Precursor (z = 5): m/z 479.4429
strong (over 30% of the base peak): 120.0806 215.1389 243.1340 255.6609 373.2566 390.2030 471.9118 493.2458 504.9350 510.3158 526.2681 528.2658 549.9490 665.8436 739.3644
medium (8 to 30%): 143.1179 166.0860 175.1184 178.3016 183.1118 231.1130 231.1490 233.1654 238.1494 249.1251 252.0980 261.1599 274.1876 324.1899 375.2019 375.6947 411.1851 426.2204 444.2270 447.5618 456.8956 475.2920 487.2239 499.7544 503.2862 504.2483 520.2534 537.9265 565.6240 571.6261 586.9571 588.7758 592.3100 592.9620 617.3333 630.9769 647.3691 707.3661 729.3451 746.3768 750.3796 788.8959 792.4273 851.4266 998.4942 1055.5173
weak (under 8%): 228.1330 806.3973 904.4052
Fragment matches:
120.0806,immonium F
175.1184,y1
215.1389,a2
228.1330,internal LN
231.1130,internal FT-18
233.1654,internal FL-28
243.1340,b2
249.1251,internal FT
255.6609,y4^2
261.1599,internal FL
274.1876,y2
324.1899,y5^2
373.2566,y3
375.2019,internal FLN
390.2030,b3
475.2920,a4
503.2862,b4
504.2483,internal EFLN
510.3158,y4
528.2658,y8^2
617.3333,b5
647.3691,y5
729.3451,b6-17
739.3644,b19^3
746.3768,b6
1055.5173,y8
Assignment: IEFLNEASVM(+15.99)KGFTC(+57.02)HHVVR with an M+3 precursor [confident]
Mods: oxidation on M10 and carbamidomethylation on C15; Elemental formula: C105H164N30O30S2; Backbone bonds with an ion: 11 of 19; Organism: Homo sapiens; Order not shown by the fragments: I1-E2, A7-G12, F13-C15

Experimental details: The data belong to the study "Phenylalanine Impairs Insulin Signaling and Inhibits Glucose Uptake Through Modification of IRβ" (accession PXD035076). The sample was sourced from Homo sapiens. The sample: strain: HepG2; material: cells; genotype: ectopic expression of FLAG-tagged insulin receptor; extract: anti-FLAG immunoprecipitate of insulin receptor, on-bead trypsin digest. Cleaved with trypsin. MS2 spectra: HCD, acquired on Orbitrap Fusion Lumos.